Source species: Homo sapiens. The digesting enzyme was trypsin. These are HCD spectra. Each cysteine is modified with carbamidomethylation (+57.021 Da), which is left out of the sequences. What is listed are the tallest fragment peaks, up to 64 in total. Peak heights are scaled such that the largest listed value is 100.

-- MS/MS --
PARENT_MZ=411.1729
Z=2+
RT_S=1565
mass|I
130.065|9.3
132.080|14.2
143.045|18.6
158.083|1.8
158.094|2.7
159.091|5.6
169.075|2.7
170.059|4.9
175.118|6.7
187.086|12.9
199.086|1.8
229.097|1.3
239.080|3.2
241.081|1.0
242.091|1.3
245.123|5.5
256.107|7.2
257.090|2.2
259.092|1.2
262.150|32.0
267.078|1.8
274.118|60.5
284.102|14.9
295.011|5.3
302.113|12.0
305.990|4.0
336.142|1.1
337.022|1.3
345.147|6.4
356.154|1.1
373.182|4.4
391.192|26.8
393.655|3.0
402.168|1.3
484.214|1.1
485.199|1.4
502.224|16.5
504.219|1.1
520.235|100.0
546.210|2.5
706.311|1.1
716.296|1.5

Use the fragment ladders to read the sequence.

In neutral form, the 2+ precursor at m/z 411.1729 has a mass of 820.331 Da.

For the y series, read from the C-terminus and start from water plus a proton (19.018):
y1 175.118: +156.100 = R
y2 262.150: +87.032 = S
y3 391.192: +129.042 = E
y4 520.235: +129.043 = E
y5 706.311: +186.076 = W
Gap from the last y ion to MH+: 115.03 = D

The matching peptide is DWEESR; 820.335 Da is its calculated mass.

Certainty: very high, 99%
Marked peaks:
158.094 y1-NH3
159.091 immonium W
175.118 y1
241.081 int EE-H2O
245.123 y2-NH3
259.092 int EE
262.150 y2
274.118 a2
284.102 b2-H2O
302.113 b2
345.147 y5-NH3^2+
373.182 y3-H2O
391.192 y3
402.168 p-H2O^2+
502.224 y4-H2O
520.235 y4
706.311 y5